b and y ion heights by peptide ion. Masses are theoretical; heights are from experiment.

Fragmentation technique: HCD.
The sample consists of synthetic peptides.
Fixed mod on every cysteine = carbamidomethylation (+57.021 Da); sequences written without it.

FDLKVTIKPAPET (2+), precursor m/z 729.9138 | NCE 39
(120.066 | 33) "y1"; (249.108 | 58) "y2"; (263.103 | 459) "b2"; (346.161 | 999) "y3"; (376.187 | 76) "b3"; (417.198 | 80) "y4"
(478.277 | 4) "y9^2"; (504.282 | 33) "b4"; (514.251 | 214) "y5"; (521.818 | 4) "b9^2"; (542.324 | 11) "y10^2"; (557.337 | 10) "b10^2"
(603.350 | 91) "b5"; (642.346 | 94) "y6"; (704.398 | 34) "b6"; (755.430 | 16) "y7"; (817.482 | 11) "b7"; (856.477 | 43) "y8"
(945.577 | 2) "b8"; (955.546 | 32) "y9"; (1042.630 | 6) "b9"; (1083.641 | 10) "y10"; (1113.667 | 5) "b10"

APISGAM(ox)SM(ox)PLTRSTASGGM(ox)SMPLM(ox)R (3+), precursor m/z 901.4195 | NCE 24
(169.097 | 741) "b2"; (282.181 | 393) "b3"; (369.213 | 435) "b4"; (497.272 | 228) "b6"; (532.291 | 399) "y4"; (644.307 | 178) "b7"
(757.350 | 328) "y14^2"; (767.374 | 201) "b15^2"; (807.873 | 239) "y15^2"; (912.942 | 999) "y17^2"; (1029.976 | 247) "y19^2"; (1098.474 | 208) "y10"
(1103.493 | 566) "y20^2"; (1139.012 | 169) "y21^2"; (1167.523 | 582) "y22^2"; (1211.039 | 858) "y23^2"; (1267.581 | 281) "y24^2"

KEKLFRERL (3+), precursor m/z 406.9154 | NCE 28
(132.102 | 3) "y1"; (258.145 | 8) "b2"; (287.177 | 2) "y4^2"; (288.203 | 15) "y2"; (360.711 | 18) "y5^2"; (386.240 | 3) "b3"
(417.246 | 49) "y3"; (417.253 | 49) "y6^2"; (466.272 | 4) "b7^2"; (481.301 | 323) "y7^2"; (545.822 | 999) "y8^2"

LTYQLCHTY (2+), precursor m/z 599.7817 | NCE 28
(182.081 | 65) "y1"; (215.139 | 572) "b2"; (283.129 | 114) "y2"; (378.202 | 20) "b3"; (411.184 | 146) "y6^2"; (420.188 | 460) "y3"
(458.721 | 17) "b7^2"; (492.716 | 323) "y7^2"; (506.261 | 112) "b4"; (509.245 | 26) "b8^2"; (543.240 | 60) "y8^2"; (580.218 | 508) "y4"
(619.345 | 37) "b5"; (693.302 | 735) "y5"; (779.376 | 10) "b6"; (821.361 | 443) "y6"; (916.435 | 25) "b7"; (984.424 | 999) "y7"
(1017.482 | 15) "b8"; (1085.472 | 422) "y8"

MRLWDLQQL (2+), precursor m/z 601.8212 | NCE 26
(132.102 | 83) "y1"; (260.160 | 255) "y2"; (288.149 | 65) "b2"; (408.215 | 99) "b6^2"; (472.245 | 151) "b7^2"; (536.274 | 169) "b8^2"
(587.312 | 203) "b4"; (702.339 | 377) "b5"; (815.423 | 534) "b6"; (915.493 | 58) "y7"; (943.482 | 999) "b7"; (1071.540 | 138) "b8"

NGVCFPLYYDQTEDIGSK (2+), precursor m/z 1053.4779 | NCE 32
(147.113 | 111) "y1"; (172.072 | 456) "b2"; (271.140 | 792) "b3"; (291.166 | 273) "y3"; (404.250 | 278) "y4"; (431.171 | 112) "b4"
(519.277 | 98) "y5"; (749.368 | 135) "y7"; (877.426 | 132) "y8"; (992.453 | 304) "y9"; (1155.516 | 508) "y10"; (1318.580 | 373) "y11"
(1528.717 | 999) "y13"; (1675.785 | 144) "y14"

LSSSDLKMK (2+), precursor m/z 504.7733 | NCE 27
(147.113 | 100) "y1"; (201.123 | 426) "b2"; (278.153 | 77) "y2"; (361.199 | 21) "y6^2"; (375.187 | 14) "b4"; (404.715 | 301) "y7^2"
(406.248 | 64) "y3"; (448.231 | 467) "y8^2"; (490.214 | 58) "b5"; (519.332 | 111) "y4"; (603.298 | 13) "b6"; (634.359 | 94) "y5"
(721.391 | 215) "y6"; (731.393 | 27) "b7"; (808.423 | 999) "y7"; (862.434 | 52) "b8"; (895.455 | 753) "y8"

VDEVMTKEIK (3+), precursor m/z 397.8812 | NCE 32
(147.113 | 432) "y1"; (215.103 | 156) "b2"; (260.197 | 465) "y2"; (309.695 | 32) "y5^2"; (344.145 | 364) "b3"; (375.215 | 145) "y6^2"
(389.239 | 200) "y3"; (424.749 | 163) "y7^2"; (489.270 | 25) "y8^2"; (517.334 | 218) "y4"; (546.784 | 157) "y9^2"; (618.382 | 693) "y5"
(749.423 | 999) "y6"; (848.491 | 395) "y7"

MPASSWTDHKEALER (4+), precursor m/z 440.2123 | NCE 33
(175.119 | 423) "y1"; (209.126 | 14) "y3^2"; (229.101 | 60) "b2"; (294.831 | 47) "y7^3"; (300.138 | 80) "b3"; (304.162 | 201) "y2"
(366.856 | 33) "y9^3"; (373.214 | 69) "y6^2"; (387.170 | 37) "b4"; (417.246 | 184) "y3"; (441.743 | 999) "y7^2"; (457.893 | 23) "y11^3"
(474.202 | 32) "b5"; (486.904 | 22) "y12^3"; (488.283 | 422) "y4"; (499.257 | 283) "y8^2"; (510.583 | 20) "y13^3"; (542.934 | 128) "y14^3"
(549.781 | 534) "y9^2"; (617.325 | 802) "y5"; (642.820 | 281) "y10^2"; (686.336 | 357) "y11^2"; (729.852 | 582) "y12^2"; (745.420 | 594) "y6"
(765.371 | 409) "y13^2"; (882.479 | 222) "y7"; (997.506 | 124) "y8"; (1098.554 | 134) "y9"; (1284.633 | 17) "y10"

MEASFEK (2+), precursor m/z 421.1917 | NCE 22
(147.113 | 43) "y1"; (261.090 | 444) "b2"; (276.155 | 27) "y2"; (291.150 | 1) "y5^2"; (332.127 | 46) "b3"; (355.671 | 3) "y6^2"
(419.159 | 7) "b4"; (423.224 | 34) "y3"; (510.256 | 113) "y4"; (566.228 | 3) "b5"; (581.293 | 999) "y5"; (695.271 | 6) "b6"
(710.336 | 704) "y6"

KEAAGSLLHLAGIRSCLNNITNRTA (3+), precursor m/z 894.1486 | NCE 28
(191.103 | 61) "y2"; (258.145 | 139) "b2"; (329.182 | 117) "b3"; (400.219 | 113) "b4"; (657.357 | 97) "b7"; (770.441 | 103) "b8"
(795.412 | 158) "y14^2"; (830.931 | 220) "y15^2"; (887.473 | 363) "y16^2"; (956.003 | 734) "y17^2"; (1012.545 | 369) "y18^2"; (1069.087 | 178) "y19^2"
(1112.603 | 195) "y20^2"; (1141.113 | 560) "y21^2"; (1176.632 | 484) "y22^2"; (1212.150 | 999) "y23^2"; (1276.672 | 384) "y24^2"